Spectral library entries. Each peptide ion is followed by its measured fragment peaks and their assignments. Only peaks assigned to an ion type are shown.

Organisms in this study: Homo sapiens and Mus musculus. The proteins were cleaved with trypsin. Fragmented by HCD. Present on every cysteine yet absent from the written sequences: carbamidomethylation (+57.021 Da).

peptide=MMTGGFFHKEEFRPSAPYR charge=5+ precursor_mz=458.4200
110.071 [19] = H immonium
120.081 [57] = F immonium
131.082 [8] = internal TG-CO
136.076 [5] = Y immonium
159.077 [8] = internal TG
175.118 [16] = y1
205.101 [12] = internal MT-CO
216.098 [5] = internal TGG
218.121 [15] = y3^2+
233.095 [7] = internal MT
235.093 [27] = a2
262.120 [5] = internal GGF
263.088 [5] = b2
285.134 [8] = internal FH
338.182 [11] = y2
435.236 [19] = y3
460.573 [5] = y11^3+
497.267 [29] = y8^2+
506.260 [38] = y12^3+
555.284 [26] = y13^3+
561.788 [13] = y9^2+
604.306 [13] = y14^3+
617.308 [7] = y10-H2O^2+
623.310 [33] = y15^3+
626.310 [41] = y10^2+
642.318 [100] = y16^3+
673.323 [6] = y6-NH3
676.002 [62] = y17^3+
690.356 [74] = y6
758.887 [40] = y12^2+
832.417 [11] = y13^2+
Est. probability: 0.99

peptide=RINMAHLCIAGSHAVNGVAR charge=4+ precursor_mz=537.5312
110.071 [100] = H immonium
175.119 [9] = y1
223.155 [4] = internal HL-CO
229.130 [3] = y2-NH3
246.127 [6] = internal LC-CO
251.150 [4] = internal HL
274.122 [7] = internal LC
362.189 [27] = b6^2+
384.236 [3] = b3
402.246 [12] = y4
412.230 [6] = y8^2+
418.731 [8] = b7^2+
484.257 [3] = y10^2+
487.910 [31] = b13^3+
498.746 [21] = b8^2+
511.591 [16] = b14^3+
515.273 [5] = b4
516.288 [40] = y5
519.777 [11] = y11^2+
533.031 [3] = precursor-H2O^4+
533.278 [7] = precursor-NH3^4+
533.528 [7] = precursor-NH3^4+ iso1
544.950 [3] = y16^3+
555.289 [8] = b9^2+
558.318 [5] = a5
576.317 [8] = y12^2+
582.627 [3] = b16^3+
586.311 [27] = b5
590.809 [11] = b10^2+
615.357 [38] = y6
619.317 [13] = b11^2+
647.818 [4] = y13-NH3^2+
653.828 [27] = b12-H2O^2+
656.332 [16] = y13^2+
662.833 [22] = b12^2+
686.393 [31] = y7
712.876 [8] = y14^2+
723.371 [16] = b6
731.365 [3] = b13^2+
823.457 [5] = y8
836.452 [4] = b7
967.504 [6] = y10
1038.543 [8] = y11
Est. probability: 0.99

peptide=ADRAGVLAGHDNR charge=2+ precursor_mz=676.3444
175.119 [11] = y1
272.135 [10] = y2-NH3
289.161 [100] = y2
326.140 [7] = b3-NH3
343.173 [7] = b3
574.795 [9] = y11-NH3^2+
583.310 [64] = y11^2+
598.278 [6] = y5
632.319 [6] = y12-NH3^2+
667.333 [20] = precursor-H2O^2+
667.831 [42] = precursor-NH3^2+
669.310 [14] = y6
782.397 [8] = y7
938.491 [8] = y9
948.505 [7] = b10
1009.520 [18] = y10
1063.526 [89] = b11
Est. probability: 0.99